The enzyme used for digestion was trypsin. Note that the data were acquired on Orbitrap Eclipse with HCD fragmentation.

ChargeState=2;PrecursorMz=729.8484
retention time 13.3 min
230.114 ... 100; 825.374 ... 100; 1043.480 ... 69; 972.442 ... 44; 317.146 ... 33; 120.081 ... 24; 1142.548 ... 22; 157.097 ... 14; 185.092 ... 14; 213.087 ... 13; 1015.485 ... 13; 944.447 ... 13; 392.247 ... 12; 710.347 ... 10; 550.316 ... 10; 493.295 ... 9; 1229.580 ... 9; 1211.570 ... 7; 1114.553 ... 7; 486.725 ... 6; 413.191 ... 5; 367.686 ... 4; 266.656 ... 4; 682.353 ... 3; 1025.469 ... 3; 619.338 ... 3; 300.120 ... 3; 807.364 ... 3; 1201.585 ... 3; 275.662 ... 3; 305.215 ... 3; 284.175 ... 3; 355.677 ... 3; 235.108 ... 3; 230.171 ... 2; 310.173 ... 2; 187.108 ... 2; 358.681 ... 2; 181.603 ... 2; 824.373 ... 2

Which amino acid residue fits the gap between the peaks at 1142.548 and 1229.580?
That is a gap of 87.032, so it matches serine (S) (residue mass 87.032).

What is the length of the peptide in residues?
The peptide has 11 residues.

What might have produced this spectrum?
#1 (+304.21)-STGC(+57.02)DFAVSPN [very strong]

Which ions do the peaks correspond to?
230.11 y2 | 825.37 b5 | 1043.48 b7 | 972.44 b6 | 317.15 y3 | 120.08 imm. F | 1142.55 b8 | 157.10 int(SP-CO) | 185.09 int(SP) | 213.09 y2-NH3 | 1015.49 a7 | 944.45 a6 | 392.25 b1 | 710.35 b4 | 550.32 b3 | 493.30 b2 | 1229.58 b9 | 1211.57 b9-H2O | 1114.55 a8 | 682.35 a4 | 1025.47 b7-H2O | 300.12 y3-NH3 | 807.36 b5-H2O | 1201.59 a9 | 305.22 intact tag | 187.11 int(VS)

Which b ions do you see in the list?
b1, b2, b3, b4, b5, b6, b7, b8 and b9.

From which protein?
Succinyl-CoA:3-ketoacid coenzyme A transferase 1, mitochondrial (Oxct1, Q9D0K2), residues 501 to 511.

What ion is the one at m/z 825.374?
m/z 825.374 is identified as b5, representing the first 5 residues (STGCD), charge 1+.

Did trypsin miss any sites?
No missed cleavages.